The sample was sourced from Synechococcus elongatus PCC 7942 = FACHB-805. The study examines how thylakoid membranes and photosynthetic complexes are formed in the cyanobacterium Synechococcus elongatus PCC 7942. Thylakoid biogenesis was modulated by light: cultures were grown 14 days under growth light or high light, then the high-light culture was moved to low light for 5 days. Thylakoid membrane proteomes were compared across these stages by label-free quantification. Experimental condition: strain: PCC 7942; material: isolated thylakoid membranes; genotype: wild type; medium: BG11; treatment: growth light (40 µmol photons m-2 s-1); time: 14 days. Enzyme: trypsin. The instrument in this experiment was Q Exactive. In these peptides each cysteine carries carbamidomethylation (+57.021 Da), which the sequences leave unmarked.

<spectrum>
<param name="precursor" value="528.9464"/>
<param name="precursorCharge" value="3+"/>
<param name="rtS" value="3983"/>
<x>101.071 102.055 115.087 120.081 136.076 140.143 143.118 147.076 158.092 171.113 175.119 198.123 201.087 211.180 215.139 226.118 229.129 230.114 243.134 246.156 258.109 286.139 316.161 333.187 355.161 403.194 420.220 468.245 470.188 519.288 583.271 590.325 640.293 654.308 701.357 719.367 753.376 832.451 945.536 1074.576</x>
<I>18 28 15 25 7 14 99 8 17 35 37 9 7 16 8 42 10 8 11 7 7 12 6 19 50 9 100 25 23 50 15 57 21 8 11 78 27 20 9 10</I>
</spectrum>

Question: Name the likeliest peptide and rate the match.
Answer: AVDPQELIEAVSSAR
Assignment confidence: 0.99

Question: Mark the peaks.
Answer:
175.119  y1
246.156  y2
333.187  y3
420.220  y4
519.288  y5
590.325  y6
719.367  y7
832.451  y8
945.536  y9
1074.576  y10
171.113  b2
286.139  b3
640.293  b6
753.376  b7
158.092  y1-NH3
229.129  y2-NH3
316.161  y3-NH3
403.194  y4-NH3
701.357  y7-H2O
143.118  a2
198.123  internal-PQ-CO
201.087  internal-EA
215.139  internal-EL-CO
226.118  internal-PQ
230.114  internal-QE-CO
243.134  internal-EL
258.109  internal-QE
355.161  internal-PQE
468.245  internal-PQEL
470.188  internal-DPQE
101.071  Q immonium
102.055  E immonium

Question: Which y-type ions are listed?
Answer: y1, y2, y3, y4, y5, y6, y7, y8, y9 and y10.